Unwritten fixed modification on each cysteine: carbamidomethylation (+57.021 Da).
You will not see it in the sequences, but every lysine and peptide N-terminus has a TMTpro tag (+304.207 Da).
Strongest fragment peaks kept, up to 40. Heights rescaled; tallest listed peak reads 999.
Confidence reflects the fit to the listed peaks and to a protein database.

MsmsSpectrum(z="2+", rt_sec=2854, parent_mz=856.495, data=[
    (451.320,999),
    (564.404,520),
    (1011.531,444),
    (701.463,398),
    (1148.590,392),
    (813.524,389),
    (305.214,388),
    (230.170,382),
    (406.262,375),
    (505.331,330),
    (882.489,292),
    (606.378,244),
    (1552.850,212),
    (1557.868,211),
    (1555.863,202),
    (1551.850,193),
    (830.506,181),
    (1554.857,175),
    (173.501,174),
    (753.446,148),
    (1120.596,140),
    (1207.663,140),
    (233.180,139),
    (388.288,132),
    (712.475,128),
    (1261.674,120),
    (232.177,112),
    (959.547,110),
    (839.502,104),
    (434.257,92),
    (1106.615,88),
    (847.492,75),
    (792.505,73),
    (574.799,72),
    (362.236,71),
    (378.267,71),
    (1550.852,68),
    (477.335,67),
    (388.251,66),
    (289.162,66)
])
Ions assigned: 451.320 [y1]; 564.404 [y2]; 701.463 [y3]; 830.506 [y4]; 959.547 [y5]; 1106.615 [y6]; 1207.663 [y7]; 406.262 [b1]; 505.331 [b2]; 606.378 [b3]; 753.446 [b4]; 882.489 [b5]; 1011.531 [b6]; 1148.590 [b7]; 574.799 [b7^2]; 1261.674 [b8]; 378.267 [a1]; 477.335 [a2]; 1120.596 [a7]; 847.492 [precursor-H2O^2]; 305.214 [whole tag]
Putative peptide: TVTFEEHIK
Confidence in the match: near certain
Mods: only the fixed ones
Formula: C66[13C]14H128N14[15N]4O22
Monoisotopic mass: 1710.9802 Da
Share of listed intensity explained: 65%
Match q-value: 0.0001
Protein's organism: Rattus norvegicus
Observed mass: 1710.975 Da

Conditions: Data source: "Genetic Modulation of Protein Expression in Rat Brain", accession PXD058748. The sample under study is from Rattus norvegicus. Conditions of this sample: material: whole brain. The peptides result from digestion with trypsin. Fragmentation by HCD; spectra measured on Orbitrap Fusion.